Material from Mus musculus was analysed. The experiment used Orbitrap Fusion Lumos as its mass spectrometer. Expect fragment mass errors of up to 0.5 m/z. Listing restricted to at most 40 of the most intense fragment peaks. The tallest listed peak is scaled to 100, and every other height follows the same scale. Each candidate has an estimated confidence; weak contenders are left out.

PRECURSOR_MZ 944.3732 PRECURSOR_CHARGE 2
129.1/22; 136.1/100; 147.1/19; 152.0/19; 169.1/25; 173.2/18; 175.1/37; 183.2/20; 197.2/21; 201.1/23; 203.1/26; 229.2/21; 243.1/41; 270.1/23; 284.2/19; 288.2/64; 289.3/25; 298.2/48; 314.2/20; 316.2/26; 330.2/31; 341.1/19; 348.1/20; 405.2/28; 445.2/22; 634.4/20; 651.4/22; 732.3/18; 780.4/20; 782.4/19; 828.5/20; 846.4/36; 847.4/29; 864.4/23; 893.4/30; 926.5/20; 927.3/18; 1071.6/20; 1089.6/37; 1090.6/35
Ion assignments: 147.1 y1+; 284.2 y2+; 732.3 y5+; 1089.6 y8+; 203.1 b2+; 316.2 b3+; 445.2 b4+; 129.1 y1-H2O+; 298.2 b3-H2O+; 175.1 a2+; 288.2 a3+; 634.4 y5-H3PO4+ or y10-H2O++
Hits:
#1 DSLEASPVLEDNS[+79.9663]S[+79.9663]HK - 0.95
Formula: C71H116N20O36P2; Calculated mass: 1886.7336 Da; Precursor mass error: -0.9 ppm; Matched intensity: 32%; Bonds covered: 7 of 15; Source protein: Ankyrin-2 (Ank2, Q8C8R3); Residues: 2394-2409; Measured neutral mass: 1886.732 Da